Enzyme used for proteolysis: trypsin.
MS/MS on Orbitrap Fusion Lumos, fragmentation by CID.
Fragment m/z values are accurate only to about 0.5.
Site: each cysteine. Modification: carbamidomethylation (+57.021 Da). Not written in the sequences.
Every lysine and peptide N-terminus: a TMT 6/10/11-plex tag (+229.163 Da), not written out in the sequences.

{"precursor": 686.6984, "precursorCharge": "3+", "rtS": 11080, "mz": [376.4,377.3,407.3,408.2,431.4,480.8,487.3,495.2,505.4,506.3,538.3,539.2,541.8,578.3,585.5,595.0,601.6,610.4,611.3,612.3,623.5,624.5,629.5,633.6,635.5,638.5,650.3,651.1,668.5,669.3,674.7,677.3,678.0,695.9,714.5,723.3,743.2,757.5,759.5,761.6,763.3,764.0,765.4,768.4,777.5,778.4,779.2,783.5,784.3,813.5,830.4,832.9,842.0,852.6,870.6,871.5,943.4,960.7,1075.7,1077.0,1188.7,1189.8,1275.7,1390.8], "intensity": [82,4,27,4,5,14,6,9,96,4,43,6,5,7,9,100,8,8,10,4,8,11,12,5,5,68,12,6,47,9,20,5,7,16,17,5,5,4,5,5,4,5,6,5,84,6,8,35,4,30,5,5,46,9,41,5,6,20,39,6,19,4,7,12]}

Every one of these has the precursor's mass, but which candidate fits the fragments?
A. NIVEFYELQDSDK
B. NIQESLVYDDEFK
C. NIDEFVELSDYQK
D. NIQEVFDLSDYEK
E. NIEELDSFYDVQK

The answer is D. b and y ions matched: 3 for A, 4 for B, 3 for C, 14 for D and 2 for E.

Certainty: 99%
Matched peaks:
* 376.4 = y1
* 377.3 = y1 isotope
* 407.3 = b5 2+
* 480.8 = b6 2+
* 487.3 = y2-H2O
* 505.4 = y2
* 506.3 = y2 isotope
* 538.3 = b7 2+
* 585.5 = b3
* 595.0 = b8 2+
* 623.5 = y8 2+
* 629.5 = b9-H2O 2+
* 638.5 = b9 2+
* 668.5 = y3
* 669.3 = y3 isotope
* 695.9 = b10 2+
* 714.5 = b4
* 765.4 = y4-H2O
* 768.4 = b11-H2O 2+
* 777.5 = b11 2+
* 783.5 = y4
* 784.3 = y4 isotope
* 813.5 = b5
* 842.0 = b12 2+
* 852.6 = y5-H2O
* 870.6 = y5
* 871.5 = y5 isotope
* 960.7 = b6
* 1075.7 = b7
* 1188.7 = b8
* 1189.8 = b8 isotope
* 1275.7 = b9
* 1390.8 = b10